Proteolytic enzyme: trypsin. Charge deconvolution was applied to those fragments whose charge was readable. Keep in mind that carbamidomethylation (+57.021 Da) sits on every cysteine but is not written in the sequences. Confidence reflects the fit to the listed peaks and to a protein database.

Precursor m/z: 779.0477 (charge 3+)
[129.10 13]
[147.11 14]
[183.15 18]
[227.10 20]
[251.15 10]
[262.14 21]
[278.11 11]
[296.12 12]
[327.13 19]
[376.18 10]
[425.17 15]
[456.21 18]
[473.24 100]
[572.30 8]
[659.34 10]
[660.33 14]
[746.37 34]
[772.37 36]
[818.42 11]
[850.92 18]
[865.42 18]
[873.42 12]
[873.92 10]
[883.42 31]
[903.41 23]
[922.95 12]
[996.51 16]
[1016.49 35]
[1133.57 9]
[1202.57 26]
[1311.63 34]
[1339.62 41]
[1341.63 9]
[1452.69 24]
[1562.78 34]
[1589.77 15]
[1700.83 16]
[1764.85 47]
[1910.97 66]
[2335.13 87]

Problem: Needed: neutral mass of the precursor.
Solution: 2334.121 Da; that is (m/z − 1.00728) times 3.

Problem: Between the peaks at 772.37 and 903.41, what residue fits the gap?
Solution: The spacing of 131.04 matches methionine (M), whose residue mass is 131.04.

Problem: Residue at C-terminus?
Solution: The residue is lysine (K).

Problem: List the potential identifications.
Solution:
1. [-17.0265]-QSPEPIHMLWHIHSSVPNDK - high

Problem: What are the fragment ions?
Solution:
147.11: y(1)
262.14: y(2)
376.18: y(3)
473.24: y(4)
572.30: y(5)
659.34: y(6)
746.37: y(7)
883.42: y(8)
996.51: y(9)
1133.57: y(10)
660.33: y(11)^2
1700.83: y(14)
850.92: y(14)^2
1910.97: y(16)
296.12: b(3)
425.17: b(4)
772.37: b(7)
903.41: b(8)
1016.49: b(9)
1202.57: b(10)
1339.62: b(11)
1452.69: b(12)
1589.77: b(13)
129.10: y(1)-H2O
456.21: y(4)-NH3
865.42: y(8)-H2O
278.11: b(3)-H2O
873.42: b(15)-H2O^2
873.92: b(15)-NH3^2
922.95: b(16)-H2O^2
1311.63: a(11)
2335.13: prec
227.10: internal PE
251.15: internal IH
327.13: internal PND

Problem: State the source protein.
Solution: Uncharacterized protein LOC113508006 isoform X1 (LOC113508006, A0A7E5X249, Trichoplusia ni), residues 128 to 147.

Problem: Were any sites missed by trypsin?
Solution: No site was missed.

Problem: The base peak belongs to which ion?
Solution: That peak, m/z 473.24, is y(4): the last 4 residues (PNDK), charge 1+.